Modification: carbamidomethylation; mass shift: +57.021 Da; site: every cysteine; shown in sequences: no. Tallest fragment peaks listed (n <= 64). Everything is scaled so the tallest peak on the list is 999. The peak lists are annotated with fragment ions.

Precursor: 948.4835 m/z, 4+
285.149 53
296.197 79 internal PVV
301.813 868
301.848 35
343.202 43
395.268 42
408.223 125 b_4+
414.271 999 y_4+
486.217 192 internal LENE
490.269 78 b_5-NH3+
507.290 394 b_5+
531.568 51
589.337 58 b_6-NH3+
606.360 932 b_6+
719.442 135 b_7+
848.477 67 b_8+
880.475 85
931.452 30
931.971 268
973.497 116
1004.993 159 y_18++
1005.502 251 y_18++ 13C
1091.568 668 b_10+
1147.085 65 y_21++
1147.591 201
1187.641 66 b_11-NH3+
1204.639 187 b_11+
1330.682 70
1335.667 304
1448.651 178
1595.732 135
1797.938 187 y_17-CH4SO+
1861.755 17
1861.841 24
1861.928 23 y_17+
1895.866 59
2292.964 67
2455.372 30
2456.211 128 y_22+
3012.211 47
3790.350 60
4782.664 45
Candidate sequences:
1) PNPVVVLENELMYGQVFPM[+15.9949]SEAAQKDDFVIPIGK	0.90
Formula: C172H268N40O52S2 | Precursor error: +1.4 ppm | Bonds covered: 12 of 33 | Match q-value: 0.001 | Protein match: Pyruvate dehydrogenase E1 component subunit beta (SMACR_01215, A0A8S8ZN94) | Taxon: Sordaria macrospora | Measured neutral mass: 3789.905 Da | Cleavage: one end was not made by the enzyme

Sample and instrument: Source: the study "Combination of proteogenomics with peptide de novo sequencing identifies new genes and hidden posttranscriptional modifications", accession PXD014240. The sample was taken from Sordaria macrospora. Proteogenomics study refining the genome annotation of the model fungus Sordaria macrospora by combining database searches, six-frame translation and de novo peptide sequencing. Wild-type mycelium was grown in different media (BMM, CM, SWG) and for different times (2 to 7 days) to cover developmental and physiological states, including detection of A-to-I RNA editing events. Recorded for this sample: strain: R19027 (wild type); genotype: wild type; genome: PRJNA391581; material: mycelium; time: 7 days; medium: BMM liquid medium; method: trypsin digestion, pH 8. Digestion: trypsin.